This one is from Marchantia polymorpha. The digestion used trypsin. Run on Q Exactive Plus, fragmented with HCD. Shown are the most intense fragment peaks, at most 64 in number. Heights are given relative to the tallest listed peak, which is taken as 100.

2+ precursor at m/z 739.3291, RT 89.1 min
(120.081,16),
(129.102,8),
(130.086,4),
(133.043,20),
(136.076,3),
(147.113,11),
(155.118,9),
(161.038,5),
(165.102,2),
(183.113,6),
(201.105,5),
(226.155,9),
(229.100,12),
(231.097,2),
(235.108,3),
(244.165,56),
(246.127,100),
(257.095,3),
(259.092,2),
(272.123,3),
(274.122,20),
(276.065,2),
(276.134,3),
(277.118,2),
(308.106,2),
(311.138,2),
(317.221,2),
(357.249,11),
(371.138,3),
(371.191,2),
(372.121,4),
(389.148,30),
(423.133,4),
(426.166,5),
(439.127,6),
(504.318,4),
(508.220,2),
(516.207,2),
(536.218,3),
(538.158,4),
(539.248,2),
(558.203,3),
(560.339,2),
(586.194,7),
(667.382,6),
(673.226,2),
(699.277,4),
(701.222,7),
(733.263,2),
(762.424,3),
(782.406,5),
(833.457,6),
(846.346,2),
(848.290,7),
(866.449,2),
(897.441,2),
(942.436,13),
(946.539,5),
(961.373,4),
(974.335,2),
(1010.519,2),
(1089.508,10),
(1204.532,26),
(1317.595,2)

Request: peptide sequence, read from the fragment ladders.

Neutral precursor mass: 1476.644 Da, from m/z 739.3291 at charge 2+.

Reading the y ions from the C-terminus, with water plus a proton (19.018) as the start:
y1 147.113: +128.095 = K
y2 244.165: +97.052 = P
y3 357.249: +113.084 = L/I
y4 504.318: +147.069 = F
y5 667.382: +163.064 = Y
y6 782.406: +115.024 = D
y7 942.436: +160.030 = C(+57.02)
y8 1089.508: +147.072 = F
y9 1204.532: +115.024 = D
The gap from the last y ion to the whole peptide (MH+) is 273.12, which corresponds to a gap that could be C(+57.02) + L/I, or S + W

b series, read from the N-terminus, starting from a proton (1.007):
b2 274.122: +273.115 = a gap that could be C(+57.02) + L/I, or S + W
b3 389.148: +115.026 = D
b4 536.218: +147.070 = F
b(n) 974.335: +438.117 = a stretch that the mass alone does not identify

Putting the steps together: [273.115]DFC(+57.02)DYFLPK. This is not a full sequence. I and L are not distinguished.

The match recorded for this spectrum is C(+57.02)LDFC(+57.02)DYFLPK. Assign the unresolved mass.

C(+57.02)L accounts for the 273.115 gap (calc. 273.115).
Peptide mass: 1476.642 Da (calculated).

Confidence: 99%
Labelled peaks:
y1: 147.113
y2: 244.165
y3: 357.249
y4: 504.318
y5: 667.382
y6: 782.406
y7: 942.436
y8: 1089.508
y9: 1204.532
b2: 274.122
b3: 389.148
b4: 536.218
b7: 974.335
y1-H2O: 129.102
y1-NH3: 130.086
y2-H2O: 226.155
b3-H2O: 371.138
a1: 133.043
a2: 246.127
a4: 508.220
int. C(+57.02)D: 276.065
int. FC(+57.02): 308.106
int. YF: 311.138
int. DFC(+57.02): 423.133
int. DYF: 426.166
int. C(+57.02)DY: 439.127
int. DFC(+57.02)D: 538.158
int. DYFL: 539.248
int. FC(+57.02)DY: 586.194
imm F: 120.081
imm Y: 136.076